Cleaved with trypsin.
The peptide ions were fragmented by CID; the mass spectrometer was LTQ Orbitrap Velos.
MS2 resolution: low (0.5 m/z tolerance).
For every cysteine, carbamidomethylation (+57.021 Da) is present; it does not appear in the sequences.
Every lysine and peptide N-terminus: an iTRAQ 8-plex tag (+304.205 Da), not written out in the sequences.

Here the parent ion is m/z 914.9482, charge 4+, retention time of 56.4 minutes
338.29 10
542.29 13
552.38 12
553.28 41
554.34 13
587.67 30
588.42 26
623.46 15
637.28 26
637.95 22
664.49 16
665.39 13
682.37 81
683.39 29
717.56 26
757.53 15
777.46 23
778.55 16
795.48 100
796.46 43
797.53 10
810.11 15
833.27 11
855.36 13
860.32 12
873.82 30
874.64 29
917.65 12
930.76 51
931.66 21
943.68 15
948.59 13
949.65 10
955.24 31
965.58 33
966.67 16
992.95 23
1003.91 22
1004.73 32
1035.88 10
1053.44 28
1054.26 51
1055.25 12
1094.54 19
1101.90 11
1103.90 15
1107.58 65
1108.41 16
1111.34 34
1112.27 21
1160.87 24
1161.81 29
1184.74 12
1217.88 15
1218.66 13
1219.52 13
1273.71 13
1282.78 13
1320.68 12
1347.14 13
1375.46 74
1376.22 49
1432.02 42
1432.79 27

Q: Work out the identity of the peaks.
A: 338.29: y2 | 553.28: y4 | 682.37: y5 | 795.48: y6 | 965.58: y8 | 1094.54: y9 | 757.53: b4 | 943.68: b6 | 552.38: b7++ | 1273.71: b9 | 637.28: b9++ | 717.56: b10++ | 810.11: b12++ | 930.76: b14++ | 1003.91: b15++ | 1053.44: b16++ | 1111.34: b17++ | 1160.87: b18++ | 1217.88: b19++ | 1375.46: b22++ | 1432.02: b23++ | 777.46: y6-H2O | 948.59: y8-NH3 | 1320.68: y11-NH3 | 554.34: y4 13C | 683.39: y5 13C | 796.46: y6 13C | 966.67: y8 13C

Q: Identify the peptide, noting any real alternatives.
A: HLSDSVCAVCGQQIFVDVNEEGIIENTYR, probability 99%

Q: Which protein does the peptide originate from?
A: Ring finger protein 121 (Rnf121, A0A8I6AJW1, Rattus norvegicus), residues 220 to 248 (shared; other genes: 1).

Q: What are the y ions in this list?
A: y2, y4, y5, y6, y8 and y9.

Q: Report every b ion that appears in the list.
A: b4, b6, b7, b9, b10, b12, b14, b15, b16, b17, b18, b19, b22 and b23.

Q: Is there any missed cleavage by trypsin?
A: No missed sites.